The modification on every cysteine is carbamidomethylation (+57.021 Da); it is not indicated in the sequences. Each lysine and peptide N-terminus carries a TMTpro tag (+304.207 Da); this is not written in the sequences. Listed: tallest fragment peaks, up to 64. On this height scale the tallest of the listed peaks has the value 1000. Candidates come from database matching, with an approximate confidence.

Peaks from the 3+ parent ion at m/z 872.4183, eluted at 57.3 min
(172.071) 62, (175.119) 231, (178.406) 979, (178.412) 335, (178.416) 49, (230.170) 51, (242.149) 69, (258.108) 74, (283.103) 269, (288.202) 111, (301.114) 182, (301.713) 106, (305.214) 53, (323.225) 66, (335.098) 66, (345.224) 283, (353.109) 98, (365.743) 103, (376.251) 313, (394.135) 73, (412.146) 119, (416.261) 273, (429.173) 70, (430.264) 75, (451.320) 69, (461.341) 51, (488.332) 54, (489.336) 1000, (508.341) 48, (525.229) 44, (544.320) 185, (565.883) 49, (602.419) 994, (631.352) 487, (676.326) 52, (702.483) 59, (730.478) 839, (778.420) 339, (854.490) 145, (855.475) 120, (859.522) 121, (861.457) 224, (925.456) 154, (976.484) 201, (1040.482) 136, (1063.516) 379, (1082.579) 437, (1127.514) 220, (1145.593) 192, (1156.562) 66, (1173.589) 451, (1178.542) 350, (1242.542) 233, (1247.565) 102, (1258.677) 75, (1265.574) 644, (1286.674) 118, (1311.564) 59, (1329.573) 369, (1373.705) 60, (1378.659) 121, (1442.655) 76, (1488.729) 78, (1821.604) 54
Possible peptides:
  AILQEN(-nh3)GCLSDSDM(ox)FSQAGLR: 0.75
Ions assigned:
* 175.12 = y1
* 288.20 = y2
* 345.22 = y3
* 416.26 = y4
* 544.32 = y5
* 631.35 = y6
* 778.42 = y7
* 925.46 = y8
* 1040.48 = y9
* 1127.51 = y10
* 1242.54 = y11
* 1329.57 = y12
* 1442.66 = y13
* 376.25 = b1
* 489.34 = b2
* 602.42 = b3
* 730.48 = b4
* 859.52 = b5
* 1173.59 = b8
* 1286.67 = b9
* 1373.71 = b10
* 1488.73 = b11
* 861.46 = y8-CH4SO
* 976.48 = y9-CH4SO
* 1063.52 = y10-CH4SO
* 1178.54 = y11-CH4SO
* 1265.57 = y12-CH4SO
* 1311.56 = y12-H2O
* 1378.66 = y13-CH4SO
* 1156.56 = b8-NH3
* 461.34 = a2
* 702.48 = a4
* 1145.59 = a8
* 1258.68 = a9
* 242.15 = int LQ
* 258.11 = int QE
* 412.15 = int QEN(-nh3)G
* 305.21 = whole tag

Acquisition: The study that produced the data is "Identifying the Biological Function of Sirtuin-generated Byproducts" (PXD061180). The specimen is from Homo sapiens. The sample: strain: HCT116; material: cell lysate; extract: soluble fraction after 48-58 °C heat gradient; multiplexed treatments: water control, O-acetyl-ADP-ribose, ADP-ribose, nicotinamide, NAD, AMP (1 mM each). Digestion of the proteins employed trypsin. Recorded with HCD fragmentation (instrument: Orbitrap Fusion Lumos).